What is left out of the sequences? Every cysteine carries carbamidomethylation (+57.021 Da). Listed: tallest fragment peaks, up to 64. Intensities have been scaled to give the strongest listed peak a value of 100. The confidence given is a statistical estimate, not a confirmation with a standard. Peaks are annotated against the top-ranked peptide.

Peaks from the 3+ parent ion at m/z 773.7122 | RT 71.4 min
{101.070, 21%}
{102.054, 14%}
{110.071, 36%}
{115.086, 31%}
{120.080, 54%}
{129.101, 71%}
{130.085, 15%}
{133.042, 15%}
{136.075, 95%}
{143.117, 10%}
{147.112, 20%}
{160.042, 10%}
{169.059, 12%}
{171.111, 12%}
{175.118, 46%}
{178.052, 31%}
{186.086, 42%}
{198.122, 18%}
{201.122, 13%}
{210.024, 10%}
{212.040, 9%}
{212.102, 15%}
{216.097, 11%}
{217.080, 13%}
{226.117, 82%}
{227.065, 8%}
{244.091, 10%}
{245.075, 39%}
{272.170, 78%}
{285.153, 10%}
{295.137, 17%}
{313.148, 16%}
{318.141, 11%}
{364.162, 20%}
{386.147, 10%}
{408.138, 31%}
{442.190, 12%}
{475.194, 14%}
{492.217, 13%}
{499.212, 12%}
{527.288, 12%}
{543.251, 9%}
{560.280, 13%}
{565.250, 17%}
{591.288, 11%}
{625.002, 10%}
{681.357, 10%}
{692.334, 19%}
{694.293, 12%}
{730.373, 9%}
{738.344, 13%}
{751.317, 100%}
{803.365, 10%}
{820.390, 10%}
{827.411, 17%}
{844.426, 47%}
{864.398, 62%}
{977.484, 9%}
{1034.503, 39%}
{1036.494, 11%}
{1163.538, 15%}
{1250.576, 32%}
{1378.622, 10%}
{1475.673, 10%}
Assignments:
ion	m/z
y1 +R	175.118
y4 +CMV	565.250
y5 +E	694.293
y6 +G	751.317
y7 +L	864.398
y8 +L	977.484
y9 +G	1034.503
y10 +E	1163.538
y11 +S	1250.576
y12 +Q	1378.622
y13 +P	1475.673
y13²⁺	738.344
b2 +GQ	186.086
b3 +V	285.153
b5 +KN	527.288
b7 +PG	681.357
b8 +Y	844.426
b2-NH3	169.059
b4-H2O²⁺	198.122
b8-NH3	827.411
internal GL-CO	143.117
internal GL	171.111
internal NP	212.102
internal QS	216.097
internal SE	217.080
internal PQ	226.117
internal PQS-H2O	295.137
internal PQS	313.148
internal PGY	318.141
internal PQSE	442.190
internal PQSEG	499.212
internal PGYPQ	543.251
Imm-Q	101.070
Imm-E	102.054
Imm-C(cam)	133.042
Imm-Y	136.075
Candidate sequences:
* GQVKNPGYPQSEGLLGECMVR 0.99
Modified residues: only the fixed ones
Theoretical neutral mass: 2318.1147 Da
Precursor error: +0.0 ppm
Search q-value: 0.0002
Source protein: Endophilin-A2 (Sh3gl1, Q62419)
Location: 79-99
Organism: Mus musculus
Precursor neutral mass: 2318.115 Da

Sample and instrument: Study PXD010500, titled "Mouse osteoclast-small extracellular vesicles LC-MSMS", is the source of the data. Species sampled: Mus musculus. Conditions of this sample: strain: RAW264.7; material: small extracellular vesicles from maturing osteoclasts; treatment: RANKL 100 ng/mL and M-CSF 10 ng/mL; medium: alpha-MEM with 10% FBS; extract: 100,000 g pellet, tryptic digest. Digestion enzyme: trypsin. Tandem mass spectra were obtained on Q Exactive.